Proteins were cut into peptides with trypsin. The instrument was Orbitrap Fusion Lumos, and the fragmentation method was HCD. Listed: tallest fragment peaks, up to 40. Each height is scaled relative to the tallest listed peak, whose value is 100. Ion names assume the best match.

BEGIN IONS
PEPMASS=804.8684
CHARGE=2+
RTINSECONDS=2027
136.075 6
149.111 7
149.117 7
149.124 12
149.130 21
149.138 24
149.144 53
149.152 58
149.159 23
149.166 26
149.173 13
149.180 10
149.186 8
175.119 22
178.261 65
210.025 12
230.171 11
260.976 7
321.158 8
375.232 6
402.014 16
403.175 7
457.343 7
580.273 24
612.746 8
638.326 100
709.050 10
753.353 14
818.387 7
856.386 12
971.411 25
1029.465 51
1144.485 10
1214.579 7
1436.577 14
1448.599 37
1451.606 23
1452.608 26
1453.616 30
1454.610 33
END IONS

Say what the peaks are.
- y1+ +R, 175.12
- y5+, 638.33
- y6+ +D, 753.35
- y8+ +FE, 1029.47
- y9+ +D, 1144.49
- b2+ +[TMTpro]-C[Carbamidomethyl]D, 580.27
- b4+ +FE, 856.39
- b5+ +D, 971.41
- y2-NH3+, 321.16
- immonium Y, 136.08

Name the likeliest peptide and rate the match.
* [TMTpro]-C[Carbamidomethyl]DFEDTAQYR - near certain

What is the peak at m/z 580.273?
What appears at m/z 580.273 is b2+, namely the first 2 residues (CD), charge 1+.

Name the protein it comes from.
Myomesin-1 (Myom1, Q62234), residues 323 to 332.

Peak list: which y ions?
y1, y5, y6, y8 and y9.

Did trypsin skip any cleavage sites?
It has none.